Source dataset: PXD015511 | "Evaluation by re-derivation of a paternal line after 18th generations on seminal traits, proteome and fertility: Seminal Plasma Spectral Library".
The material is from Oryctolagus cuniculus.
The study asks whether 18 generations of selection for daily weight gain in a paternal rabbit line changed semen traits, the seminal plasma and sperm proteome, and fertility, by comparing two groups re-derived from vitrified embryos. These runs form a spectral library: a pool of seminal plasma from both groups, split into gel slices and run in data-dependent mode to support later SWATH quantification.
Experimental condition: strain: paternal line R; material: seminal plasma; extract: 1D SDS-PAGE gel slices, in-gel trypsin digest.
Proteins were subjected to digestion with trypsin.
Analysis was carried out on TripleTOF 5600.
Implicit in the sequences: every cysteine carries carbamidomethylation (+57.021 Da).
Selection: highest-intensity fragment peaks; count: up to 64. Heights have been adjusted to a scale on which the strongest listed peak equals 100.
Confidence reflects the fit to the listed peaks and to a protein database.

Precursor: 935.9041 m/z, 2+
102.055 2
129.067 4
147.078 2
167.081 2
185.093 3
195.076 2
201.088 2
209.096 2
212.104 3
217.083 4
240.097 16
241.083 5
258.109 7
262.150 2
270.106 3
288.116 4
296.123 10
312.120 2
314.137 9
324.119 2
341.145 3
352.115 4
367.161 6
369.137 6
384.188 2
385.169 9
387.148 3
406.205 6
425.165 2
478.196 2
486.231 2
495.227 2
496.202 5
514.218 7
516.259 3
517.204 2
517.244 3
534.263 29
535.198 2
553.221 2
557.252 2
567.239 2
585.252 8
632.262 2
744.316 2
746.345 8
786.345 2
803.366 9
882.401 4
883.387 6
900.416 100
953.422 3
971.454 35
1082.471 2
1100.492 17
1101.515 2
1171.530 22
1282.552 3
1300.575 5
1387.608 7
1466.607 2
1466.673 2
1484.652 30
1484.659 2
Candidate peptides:
#1 EQEPSEAEAPGPDQGSSR (confident, 99%)
Theoretical neutral mass: 1869.7977 Da
Error: -2.2 ppm
Backbone bonds with an ion: 13 of 17
Protein's organism: Oryctolagus cuniculus
Precursor neutral mass: 1869.794 Da
Assignments:
102.055 2 a1
129.067 4 unknown
147.078 2 unknown
167.081 2 internal-PS-H2O
185.093 3 internal-PS
195.076 2 unknown
201.088 2 internal-EA
209.096 2 unknown
212.104 3 unknown
217.083 4 internal-SE
240.097 16 b2-H2O
241.083 5 b2-NH3
258.109 7 b2
262.150 2 y2
270.106 3 internal-GPD
288.116 4 internal-SEA
296.123 10 internal-EPS-H2O
312.120 2 unknown
314.137 9 internal-EPS
324.119 2 unknown
341.145 3 internal-PDQ
352.115 4 unknown
367.161 6 internal-PGPD
369.137 6 b3-H2O
384.188 2 unknown
385.169 9 internal-PSEA
387.148 3 b3
406.205 6 y4
425.165 2 unknown
478.196 2 unknown
486.231 2 y10(2+)
495.227 2 unknown
496.202 5 unknown
514.218 7 internal-PSEAE
516.259 3 unknown
517.204 2 unknown
517.244 3 unknown
534.263 29 y5
535.198 2 unknown
553.221 2 b5-H2O
557.252 2 unknown
567.239 2 unknown
585.252 8 internal-PSEAEA
632.262 2 y6-NH3
744.316 2 unknown
746.345 8 y7
786.345 2 y8-NH3
803.366 9 y8
882.401 4 y9-H2O
883.387 6 y9-NH3
900.416 100 y9
953.422 3 unknown
971.454 35 y10
1082.471 2 unknown
1100.492 17 y11
1101.515 2 unknown
1171.530 22 y12
1282.552 3 unknown
1300.575 5 y13
1387.608 7 y14
1466.607 2 unknown
1466.673 2 unknown
1484.652 30 unknown
1484.659 2 y15